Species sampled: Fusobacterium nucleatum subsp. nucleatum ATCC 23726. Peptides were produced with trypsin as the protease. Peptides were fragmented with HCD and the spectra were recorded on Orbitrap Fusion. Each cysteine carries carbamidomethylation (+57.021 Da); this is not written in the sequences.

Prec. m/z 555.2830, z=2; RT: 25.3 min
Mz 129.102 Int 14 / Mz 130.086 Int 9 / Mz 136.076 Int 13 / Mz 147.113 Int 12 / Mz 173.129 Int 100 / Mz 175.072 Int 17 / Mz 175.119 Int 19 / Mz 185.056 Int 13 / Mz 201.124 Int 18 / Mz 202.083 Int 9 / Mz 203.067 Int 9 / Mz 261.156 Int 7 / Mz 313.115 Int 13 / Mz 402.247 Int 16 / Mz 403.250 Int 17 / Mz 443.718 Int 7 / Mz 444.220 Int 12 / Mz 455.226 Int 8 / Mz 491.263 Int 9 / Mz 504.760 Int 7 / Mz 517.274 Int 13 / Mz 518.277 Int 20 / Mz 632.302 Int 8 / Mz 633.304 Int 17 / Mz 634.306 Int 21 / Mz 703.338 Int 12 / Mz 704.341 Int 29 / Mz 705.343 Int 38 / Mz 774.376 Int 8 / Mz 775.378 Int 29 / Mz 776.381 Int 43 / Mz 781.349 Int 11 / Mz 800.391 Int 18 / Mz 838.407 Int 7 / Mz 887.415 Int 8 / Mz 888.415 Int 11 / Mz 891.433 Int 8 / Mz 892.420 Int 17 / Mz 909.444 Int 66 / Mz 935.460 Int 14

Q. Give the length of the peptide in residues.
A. 9 residues long.

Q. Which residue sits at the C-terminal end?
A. That is lysine (K).

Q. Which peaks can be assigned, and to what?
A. 147.11 [y1], 838.41 [y6], 909.44 [y7], 455.23 [y7(2+)], 504.76 [y8(2+)], 201.12 [b2], 800.39 [b7], 129.10 [y1-H2O], 130.09 [y1-NH3], 891.43 [y7-H2O], 892.42 [y7-NH3], 173.13 [a2], 136.08 [immonium Y]

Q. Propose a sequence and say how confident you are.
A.
  TVAERENYK, probability 99%

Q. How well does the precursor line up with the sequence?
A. With a calculated m/z of 555.2829, the error comes to +0.1 ppm.